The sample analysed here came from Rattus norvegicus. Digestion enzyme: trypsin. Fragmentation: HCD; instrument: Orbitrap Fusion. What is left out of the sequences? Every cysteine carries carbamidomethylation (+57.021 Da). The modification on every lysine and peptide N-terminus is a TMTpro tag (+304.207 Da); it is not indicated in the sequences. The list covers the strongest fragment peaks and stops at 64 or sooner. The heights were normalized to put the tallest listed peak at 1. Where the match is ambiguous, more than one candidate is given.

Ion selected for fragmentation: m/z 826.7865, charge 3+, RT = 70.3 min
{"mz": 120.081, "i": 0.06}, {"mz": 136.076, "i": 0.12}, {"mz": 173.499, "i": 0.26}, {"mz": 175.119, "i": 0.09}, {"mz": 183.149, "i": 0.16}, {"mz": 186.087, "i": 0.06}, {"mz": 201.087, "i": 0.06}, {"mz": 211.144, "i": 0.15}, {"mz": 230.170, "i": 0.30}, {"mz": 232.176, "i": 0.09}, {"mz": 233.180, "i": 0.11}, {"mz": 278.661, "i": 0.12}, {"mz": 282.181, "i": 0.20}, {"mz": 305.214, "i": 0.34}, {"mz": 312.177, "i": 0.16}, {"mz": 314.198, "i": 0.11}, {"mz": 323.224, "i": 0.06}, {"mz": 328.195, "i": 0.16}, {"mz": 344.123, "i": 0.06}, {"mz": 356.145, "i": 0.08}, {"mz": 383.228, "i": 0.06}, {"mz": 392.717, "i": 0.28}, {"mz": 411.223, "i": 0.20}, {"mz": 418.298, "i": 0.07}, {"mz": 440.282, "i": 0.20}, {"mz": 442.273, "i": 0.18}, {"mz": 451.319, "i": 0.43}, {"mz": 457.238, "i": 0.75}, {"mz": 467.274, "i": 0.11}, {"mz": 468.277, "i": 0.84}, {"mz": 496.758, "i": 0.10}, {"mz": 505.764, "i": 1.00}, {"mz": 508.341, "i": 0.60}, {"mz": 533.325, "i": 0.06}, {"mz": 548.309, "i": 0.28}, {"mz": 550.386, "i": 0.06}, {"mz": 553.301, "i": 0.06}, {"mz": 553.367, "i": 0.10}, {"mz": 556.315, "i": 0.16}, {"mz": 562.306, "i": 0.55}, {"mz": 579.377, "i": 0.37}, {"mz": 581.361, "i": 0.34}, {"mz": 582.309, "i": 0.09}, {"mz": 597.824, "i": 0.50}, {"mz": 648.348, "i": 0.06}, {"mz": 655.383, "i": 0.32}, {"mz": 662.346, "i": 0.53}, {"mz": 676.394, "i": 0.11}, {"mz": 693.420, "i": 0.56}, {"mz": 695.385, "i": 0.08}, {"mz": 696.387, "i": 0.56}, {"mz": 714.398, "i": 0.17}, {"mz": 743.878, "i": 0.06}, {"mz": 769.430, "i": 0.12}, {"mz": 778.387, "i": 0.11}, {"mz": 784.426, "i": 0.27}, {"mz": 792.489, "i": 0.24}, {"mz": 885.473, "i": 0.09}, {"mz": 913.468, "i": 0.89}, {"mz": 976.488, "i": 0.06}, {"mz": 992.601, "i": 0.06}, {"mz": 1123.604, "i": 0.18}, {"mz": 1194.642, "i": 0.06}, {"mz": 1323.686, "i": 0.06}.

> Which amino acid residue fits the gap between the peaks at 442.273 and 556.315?
Peak-to-peak difference 114.042; matches asparagine (N), residue mass 114.043.

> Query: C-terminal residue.
K, lysine.

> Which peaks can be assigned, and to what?
451.32: y1+, 508.34: y2+, 579.38: y3+, 693.42: y4+, 792.49: y5+, 992.60: y7+, 442.27: b1+, 556.32: b2+, 278.66: b2++, 655.38: b3+, 328.20: b3++, 784.43: b4+, 392.72: b4++, 913.47: b5+, 457.24: b5++, 505.76: b6++, 1123.60: b7+, 562.31: b7++, 1194.64: b8+, 597.82: b8++, 1323.69: b9+, 662.35: b9++, 743.88: b10++, 676.39: y4-NH3+, 496.76: b6-H2O++, 553.30: b7-H2O++, 778.39: b11-H2O++, 885.47: a5+, 183.15: int. PL-CO, 186.09: int. NA, 201.09: int. AE, 211.14: int. PL, 282.18: int. PLA, 356.15: int. EEP, 411.22: int. EPLA, 136.08: Imm-Y, 305.21: whole tag

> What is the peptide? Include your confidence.
HNVEEPLAEYSLVNAGK
Confidence: 99%
Runners-up: none

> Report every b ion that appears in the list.
b1, b2, b3, b4, b5, b6, b7, b8, b9 and b10.

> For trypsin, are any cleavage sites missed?
Count: 0.

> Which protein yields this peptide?
Activin receptor type-1C (Acvr1c, P70539), residues 149 to 165.

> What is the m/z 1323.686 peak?
The ion observed at m/z 1323.686 is b9+. It represents the first 9 residues (HNVEEPLAE), charge 1+.